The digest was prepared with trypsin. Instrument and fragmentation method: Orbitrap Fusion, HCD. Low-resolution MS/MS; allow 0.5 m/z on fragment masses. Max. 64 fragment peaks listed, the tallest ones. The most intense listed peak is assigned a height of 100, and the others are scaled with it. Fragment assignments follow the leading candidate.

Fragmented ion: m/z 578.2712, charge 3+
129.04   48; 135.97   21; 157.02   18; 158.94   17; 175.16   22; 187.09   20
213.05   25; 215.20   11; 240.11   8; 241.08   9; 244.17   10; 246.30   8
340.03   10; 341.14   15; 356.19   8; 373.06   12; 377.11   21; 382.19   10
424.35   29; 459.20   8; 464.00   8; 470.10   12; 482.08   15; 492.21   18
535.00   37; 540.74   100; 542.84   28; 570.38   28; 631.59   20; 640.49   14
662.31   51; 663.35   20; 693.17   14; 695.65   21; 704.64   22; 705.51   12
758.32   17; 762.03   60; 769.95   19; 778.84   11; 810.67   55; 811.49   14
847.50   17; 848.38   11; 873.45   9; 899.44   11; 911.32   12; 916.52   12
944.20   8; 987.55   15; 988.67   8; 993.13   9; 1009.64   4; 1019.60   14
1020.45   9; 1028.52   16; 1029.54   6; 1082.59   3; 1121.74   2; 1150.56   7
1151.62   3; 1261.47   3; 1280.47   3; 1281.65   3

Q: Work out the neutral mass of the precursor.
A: 1731.792 Da [(m/z − 1.00728) × 3].

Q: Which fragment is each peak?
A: 157.02 is y1-H2O+ | 175.16 is y1+ | 246.30 is y2+ | 377.11 is y3+ | 424.35 is y8++ | 470.10 is y13+++ | 482.08 is y9++ | 492.21 is y4+ | 540.74 is y15+++ | 640.49 is y12++ | 662.31 is y6+ | 663.35 is y6+ isotope | 704.64 is y13++ | 762.03 is y14++ | 810.67 is y15++ | 847.50 is y8+ | 848.38 is y8+ isotope | 1019.60 is y10+ | 1020.45 is y10+ isotope | 1150.56 is y11+ | 1151.62 is y11+ isotope | 1261.47 is y12-H2O+

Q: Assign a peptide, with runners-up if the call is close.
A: LPDQEMGDGKGLDMAR
Chance of being right: 99%

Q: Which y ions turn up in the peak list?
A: y1, y2, y3, y4, y6, y8, y9, y10, y11, y12, y13, y14 and y15.

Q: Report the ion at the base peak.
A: The peak at m/z 540.74 is the ion y15+++, which here means the last 15 residues (PDQEMGDGKGLDMAR), charge 3+.